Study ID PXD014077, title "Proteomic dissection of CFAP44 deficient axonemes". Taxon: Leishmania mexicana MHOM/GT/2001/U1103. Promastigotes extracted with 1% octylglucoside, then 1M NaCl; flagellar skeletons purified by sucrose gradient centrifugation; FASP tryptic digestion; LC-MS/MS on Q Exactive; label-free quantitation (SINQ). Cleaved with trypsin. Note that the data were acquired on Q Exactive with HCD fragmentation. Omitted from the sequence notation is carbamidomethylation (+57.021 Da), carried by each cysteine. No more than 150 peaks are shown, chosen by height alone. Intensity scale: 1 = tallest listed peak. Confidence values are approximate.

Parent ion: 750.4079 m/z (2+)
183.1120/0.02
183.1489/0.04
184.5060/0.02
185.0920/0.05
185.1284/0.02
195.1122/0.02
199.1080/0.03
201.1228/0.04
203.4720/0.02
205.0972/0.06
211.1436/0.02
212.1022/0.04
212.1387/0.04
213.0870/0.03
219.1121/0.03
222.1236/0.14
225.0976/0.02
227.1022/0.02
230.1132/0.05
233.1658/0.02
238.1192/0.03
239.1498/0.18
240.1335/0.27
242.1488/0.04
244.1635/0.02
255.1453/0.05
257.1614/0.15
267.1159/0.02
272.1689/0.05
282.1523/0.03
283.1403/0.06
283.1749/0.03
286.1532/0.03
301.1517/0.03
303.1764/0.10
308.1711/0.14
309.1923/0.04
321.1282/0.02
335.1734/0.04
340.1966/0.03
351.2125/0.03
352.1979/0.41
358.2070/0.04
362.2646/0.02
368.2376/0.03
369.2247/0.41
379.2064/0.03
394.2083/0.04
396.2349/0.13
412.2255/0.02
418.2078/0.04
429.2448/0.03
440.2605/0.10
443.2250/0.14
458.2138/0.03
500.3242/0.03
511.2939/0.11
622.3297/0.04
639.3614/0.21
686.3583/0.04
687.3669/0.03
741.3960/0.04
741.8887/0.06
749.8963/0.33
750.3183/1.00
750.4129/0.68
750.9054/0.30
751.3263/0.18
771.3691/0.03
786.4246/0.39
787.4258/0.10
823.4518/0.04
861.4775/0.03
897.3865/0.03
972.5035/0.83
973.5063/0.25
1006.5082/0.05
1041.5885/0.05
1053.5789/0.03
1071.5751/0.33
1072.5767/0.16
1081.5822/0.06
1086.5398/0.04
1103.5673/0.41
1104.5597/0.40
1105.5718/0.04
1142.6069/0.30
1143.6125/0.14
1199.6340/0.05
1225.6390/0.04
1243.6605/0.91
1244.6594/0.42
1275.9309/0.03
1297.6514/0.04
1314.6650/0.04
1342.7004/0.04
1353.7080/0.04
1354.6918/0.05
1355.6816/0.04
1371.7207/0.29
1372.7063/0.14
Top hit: KQTAVWFQAAPPR (0.99)
Modifications: none | Elemental formula: C70H106N20O17 | Precursor mass error: -2.2 ppm | Explained intensity: 60% | Backbone bonds with an ion: 11 of 12 | Species: Leishmania mexicana
Assignments:
195.1122  int. PP
212.1022  int. QT-H2O
230.1132  int. QT
239.1498  b2-H2O+
240.1335  b2-NH3+
255.1453  y2-NH3+
257.1614  b2+
272.1689  y2+
283.1403  int. QTA-H2O
286.1532  int. VW
301.1517  int. QTA
340.1966  b3-H2O+
351.2125  y3-H2O+
352.1979  y3-NH3+
358.2070  b3+
369.2247  y3+
412.2255  b4-NH3+
418.2078  int. FQAA
429.2448  b4+
440.2605  y4+
511.2939  y5+
622.3297  y11++
639.3614  y6+
686.3583  y12++
741.3960  precursor-H2O++
741.8887  precursor-NH3++
750.4129  precursor++
786.4246  y7+
787.4258  y7+ iso1
861.4775  b7+
972.5035  y8+
973.5063  y8+ iso1
1071.5751  y9+
1072.5767  y9+ iso1
1142.6069  y10+
1143.6125  y10+ iso1
1225.6390  y11-H2O+
1243.6605  y11+
1244.6594  y11+ iso1
1353.7080  y12-H2O+
1354.6918  y12-NH3+
1371.7207  y12+